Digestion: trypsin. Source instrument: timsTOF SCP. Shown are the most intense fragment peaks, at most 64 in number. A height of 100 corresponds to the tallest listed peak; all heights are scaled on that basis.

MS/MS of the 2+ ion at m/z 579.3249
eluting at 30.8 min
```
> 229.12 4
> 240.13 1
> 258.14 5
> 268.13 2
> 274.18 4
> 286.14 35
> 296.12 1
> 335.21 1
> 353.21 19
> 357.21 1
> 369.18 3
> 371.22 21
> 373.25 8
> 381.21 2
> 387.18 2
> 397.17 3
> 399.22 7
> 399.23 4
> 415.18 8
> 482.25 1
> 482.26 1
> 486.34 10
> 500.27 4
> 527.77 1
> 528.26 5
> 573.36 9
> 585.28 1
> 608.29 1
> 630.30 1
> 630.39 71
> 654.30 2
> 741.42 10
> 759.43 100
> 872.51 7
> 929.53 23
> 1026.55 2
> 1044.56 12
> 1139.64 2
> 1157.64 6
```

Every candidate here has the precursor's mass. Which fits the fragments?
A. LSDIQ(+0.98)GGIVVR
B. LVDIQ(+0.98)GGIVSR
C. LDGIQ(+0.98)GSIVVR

C: LDGIQ(+0.98)GSIVVR.

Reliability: secure, 99%
Assignments:
274.18	y2
373.25	y3
486.34	y4
573.36	y5
630.39	y6
759.43	y7
872.51	y8
929.53	y9
1044.56	y10
229.12	b2
286.14	b3
399.22	b4
528.26	b5
585.28	b6
741.42	y7-H2O
1026.55	y10-H2O
268.13	b3-H2O
381.21	b4-H2O
654.30	b7-H2O
258.14	a3
371.22	a4
500.27	a5
1157.64	prec
357.21	int(GSIV)
387.18	int(IQ(+0.98)GS)
415.18	int(DGIQ(+0.98))